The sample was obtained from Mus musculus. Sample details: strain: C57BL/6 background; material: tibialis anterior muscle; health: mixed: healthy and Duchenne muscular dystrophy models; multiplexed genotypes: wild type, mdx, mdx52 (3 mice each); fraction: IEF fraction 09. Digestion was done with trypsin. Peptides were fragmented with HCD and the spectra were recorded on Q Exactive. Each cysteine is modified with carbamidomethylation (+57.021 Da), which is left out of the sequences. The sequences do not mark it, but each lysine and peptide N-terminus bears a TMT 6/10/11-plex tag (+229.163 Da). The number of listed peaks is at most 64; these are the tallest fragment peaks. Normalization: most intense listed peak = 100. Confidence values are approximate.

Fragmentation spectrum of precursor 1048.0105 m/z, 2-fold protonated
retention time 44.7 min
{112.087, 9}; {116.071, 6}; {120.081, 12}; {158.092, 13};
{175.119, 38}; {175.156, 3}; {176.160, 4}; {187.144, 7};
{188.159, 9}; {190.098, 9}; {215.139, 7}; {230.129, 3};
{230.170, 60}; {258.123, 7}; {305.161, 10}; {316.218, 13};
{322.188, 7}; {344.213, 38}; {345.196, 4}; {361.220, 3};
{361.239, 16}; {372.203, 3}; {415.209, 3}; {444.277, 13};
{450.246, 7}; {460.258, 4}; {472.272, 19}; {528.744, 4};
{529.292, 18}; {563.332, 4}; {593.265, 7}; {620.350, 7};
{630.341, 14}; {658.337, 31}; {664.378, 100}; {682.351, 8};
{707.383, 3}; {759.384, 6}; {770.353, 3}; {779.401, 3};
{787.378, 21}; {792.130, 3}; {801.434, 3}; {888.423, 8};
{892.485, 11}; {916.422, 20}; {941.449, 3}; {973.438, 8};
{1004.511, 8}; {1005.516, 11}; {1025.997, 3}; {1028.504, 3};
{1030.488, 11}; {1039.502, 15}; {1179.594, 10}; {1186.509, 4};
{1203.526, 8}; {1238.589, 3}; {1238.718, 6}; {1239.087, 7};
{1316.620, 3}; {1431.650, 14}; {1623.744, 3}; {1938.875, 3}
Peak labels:
175.119 y1+
322.188 y2+
450.246 y3+
563.332 y4+
664.378 y5+
779.401 y6+
892.485 y7+
1179.594 y10+
1623.744 y14+
344.213 b1+
472.272 b2+
529.292 b3+
658.337 b4+
787.378 b5+
916.422 b6+
973.438 b7+
1203.526 b9+
1316.620 b10+
1431.650 b11+
158.092 y1-NH3+
305.161 y2-NH3+
1004.511 y8-NH3+
770.353 b5-NH3+
1186.509 b9-NH3+
316.218 a1+
444.277 a2+
630.341 a4+
759.384 a5+
888.423 a6+
1039.502 precursor-NH3++
187.144 internal TL-CO
215.139 internal TL
112.087 immonium R-NH3
120.081 immonium F
230.170 intact tag
Candidate sequences: {"NQGEEEGTEIDTLQFR": "99%"}
PTMs: only the fixed ones; Molecular formula: C85[13C]4H140N23[15N]O34; Theoretical neutral mass: 2094.0068 Da; Precursor mass error: -0.2 ppm; Cleavages seen: 14 of 15; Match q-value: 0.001; Source protein: DNA-directed RNA polymerases I and III subunit RPAC1 (Polr1c, P52432); Organism: Mus musculus; Precursor neutral mass: 2094.006 Da